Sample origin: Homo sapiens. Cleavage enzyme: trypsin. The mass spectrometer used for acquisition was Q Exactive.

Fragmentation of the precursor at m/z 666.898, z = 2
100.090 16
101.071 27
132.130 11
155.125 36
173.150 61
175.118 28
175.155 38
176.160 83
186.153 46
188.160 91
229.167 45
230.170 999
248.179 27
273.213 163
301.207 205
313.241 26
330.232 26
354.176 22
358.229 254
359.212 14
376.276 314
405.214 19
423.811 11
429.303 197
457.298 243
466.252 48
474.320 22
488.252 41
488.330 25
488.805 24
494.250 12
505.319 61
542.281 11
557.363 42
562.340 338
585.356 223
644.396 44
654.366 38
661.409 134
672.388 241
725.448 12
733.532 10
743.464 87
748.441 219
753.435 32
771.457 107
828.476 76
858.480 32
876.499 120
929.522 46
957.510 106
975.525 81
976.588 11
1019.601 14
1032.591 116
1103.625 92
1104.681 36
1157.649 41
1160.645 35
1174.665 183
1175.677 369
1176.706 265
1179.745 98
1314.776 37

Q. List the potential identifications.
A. [TMT6plex]-AGVQSVGEK[TMT6plex] - 99%

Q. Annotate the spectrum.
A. 376.28: y1; 505.32: y2; 562.34: y3; 661.41: y4; 748.44: y5; 876.50: y6; 1032.59: y8; 301.21: b1; 358.23: b2; 457.30: b3; 585.36: b4; 672.39: b5; 771.46: b6; 828.48: b7; 273.21: a1; 330.23: a2; 429.30: a3; 557.36: a4; 644.40: a5; 743.46: a6; 101.07: imm(Q); 230.17: cleaved tag

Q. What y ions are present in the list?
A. y1, y2, y3, y4, y5, y6 and y8.

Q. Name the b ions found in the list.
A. b1, b2, b3, b4, b5, b6 and b7.

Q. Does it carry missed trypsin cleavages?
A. Zero missed sites.

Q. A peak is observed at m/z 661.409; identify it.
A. The peak at m/z 661.409 belongs to y4, i.e. the last 4 residues (VGEK), charge 1+.